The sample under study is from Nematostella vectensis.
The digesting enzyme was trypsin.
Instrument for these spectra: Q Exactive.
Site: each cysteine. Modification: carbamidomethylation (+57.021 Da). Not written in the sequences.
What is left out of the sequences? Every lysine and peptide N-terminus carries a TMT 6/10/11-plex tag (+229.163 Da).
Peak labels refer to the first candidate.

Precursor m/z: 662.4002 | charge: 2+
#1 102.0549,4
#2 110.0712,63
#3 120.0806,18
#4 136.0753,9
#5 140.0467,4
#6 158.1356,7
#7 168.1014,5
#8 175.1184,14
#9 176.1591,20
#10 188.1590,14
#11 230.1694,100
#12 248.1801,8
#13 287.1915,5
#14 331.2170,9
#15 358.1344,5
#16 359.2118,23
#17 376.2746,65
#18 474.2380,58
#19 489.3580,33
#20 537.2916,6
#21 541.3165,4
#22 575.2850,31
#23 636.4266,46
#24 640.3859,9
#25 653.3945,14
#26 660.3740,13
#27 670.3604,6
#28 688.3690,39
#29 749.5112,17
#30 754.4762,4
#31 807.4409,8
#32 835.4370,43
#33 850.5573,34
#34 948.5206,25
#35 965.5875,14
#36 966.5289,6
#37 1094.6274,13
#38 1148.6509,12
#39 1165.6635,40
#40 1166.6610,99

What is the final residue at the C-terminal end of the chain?
Lysine, K.

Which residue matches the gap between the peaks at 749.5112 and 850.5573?
Difference 101.0461, in line with threonine (T) (residue mass 101.0477).

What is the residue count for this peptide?
A total of 7 residues.

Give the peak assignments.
{"102.05": "imm(E)", "120.08": "imm(F)", "230.17": "tag ion", "331.22": "a1+", "359.21": "b1+", "376.27": "y1+", "474.24": "b2+", "489.36": "y2+", "575.29": "b3+", "636.43": "y3+", "653.39": "parent-H2O++", "660.37": "a4+", "670.36": "b4-H2O+", "688.37": "b4+", "749.51": "y4+", "807.44": "a5+", "835.44": "b5+", "850.56": "y5+", "948.52": "b6+", "965.59": "y6+"}

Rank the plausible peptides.
EDTIFLK (prob. 99%)

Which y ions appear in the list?
y1, y2, y3, y4, y5 and y6.

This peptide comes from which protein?
TNF receptor-associated factor 4 (NEMVEDRAFT_v1g217424, A7STV5), residues 443 to 449.

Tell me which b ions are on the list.
b1, b2, b3, b4, b5 and b6.

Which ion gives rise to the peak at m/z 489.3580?
m/z 489.3580 = y2+; the last 2 residues (LK), charge 1+.